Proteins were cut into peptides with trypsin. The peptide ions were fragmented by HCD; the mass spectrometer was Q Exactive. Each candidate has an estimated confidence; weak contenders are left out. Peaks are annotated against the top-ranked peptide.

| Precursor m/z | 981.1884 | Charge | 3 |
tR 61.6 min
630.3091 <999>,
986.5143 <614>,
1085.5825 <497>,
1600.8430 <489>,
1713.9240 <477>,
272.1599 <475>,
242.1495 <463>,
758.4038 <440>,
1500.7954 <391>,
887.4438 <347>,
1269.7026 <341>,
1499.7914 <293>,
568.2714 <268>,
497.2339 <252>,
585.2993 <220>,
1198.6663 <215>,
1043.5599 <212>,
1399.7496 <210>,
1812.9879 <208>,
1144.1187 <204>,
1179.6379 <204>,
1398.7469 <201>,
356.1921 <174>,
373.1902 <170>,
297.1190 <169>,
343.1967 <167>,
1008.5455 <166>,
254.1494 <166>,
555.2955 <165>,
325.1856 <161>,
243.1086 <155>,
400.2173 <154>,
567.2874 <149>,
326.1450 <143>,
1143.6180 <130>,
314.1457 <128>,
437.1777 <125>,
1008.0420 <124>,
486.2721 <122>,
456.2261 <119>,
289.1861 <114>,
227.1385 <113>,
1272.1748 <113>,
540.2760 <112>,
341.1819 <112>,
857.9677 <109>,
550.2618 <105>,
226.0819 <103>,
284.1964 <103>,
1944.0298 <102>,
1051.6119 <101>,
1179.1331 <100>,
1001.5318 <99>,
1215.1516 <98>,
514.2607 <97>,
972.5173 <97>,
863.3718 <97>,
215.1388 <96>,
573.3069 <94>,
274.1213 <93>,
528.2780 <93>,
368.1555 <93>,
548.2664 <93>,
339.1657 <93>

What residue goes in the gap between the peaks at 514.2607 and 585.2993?
The observed gap, 71.0386, agrees with the residue mass of alanine (A), 71.0371.

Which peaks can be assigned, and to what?
* 215.1388 = int. LT
* 242.1495 = int. LQ
* 243.1086 = int. QN
* 254.1494 = b3-H2O
* 272.1599 = b3
* 274.1213 = int. AAM
* 284.1964 = int. ALV
* 314.1457 = int. QNA
* 343.1967 = int. AASI
* 356.1921 = int. LQN
* 373.1902 = int. AAMV
* 400.2173 = b4
* 497.2339 = b5-NH3
* 514.2607 = b5
* 567.2874 = b6-H2O
* 568.2714 = b6-NH3
* 585.2993 = b6
* 630.3091 = y5
* 758.4038 = y6
* 887.4438 = y7
* 972.5173 = y17++
* 986.5143 = y8
* 1008.0420 = y18++
* 1008.5455 = y18++ M+1
* 1043.5599 = y19++
* 1085.5825 = y9
* 1143.6180 = y21++
* 1144.1187 = y21++ M+1
* 1179.1331 = y22++
* 1179.6379 = y22++ M+1
* 1198.6663 = y10
* 1269.7026 = y11
* 1398.7469 = y12
* 1399.7496 = y12 M+1
* 1499.7914 = y13
* 1500.7954 = y13 M+1
* 1600.8430 = y14
* 1713.9240 = y15
* 1812.9879 = y16
* 1944.0298 = y17

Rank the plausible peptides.
SALQNAASIAAMVLTTEALVVEKPEQEK (prob. 99%)

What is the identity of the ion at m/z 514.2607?
The annotation at m/z 514.2607 is b5, which stands for the first 5 residues (SALQN), charge 1+.

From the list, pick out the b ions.
b3, b4, b5 and b6.

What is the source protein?
Chaperonin GroEL (groEL, B5Y894, Coprothermobacter proteolyticus), residues 500 to 527.

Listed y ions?
y5, y6, y7, y8, y9, y10, y11, y12, y13, y14, y15, y16, y17, y18, y19, y21 and y22.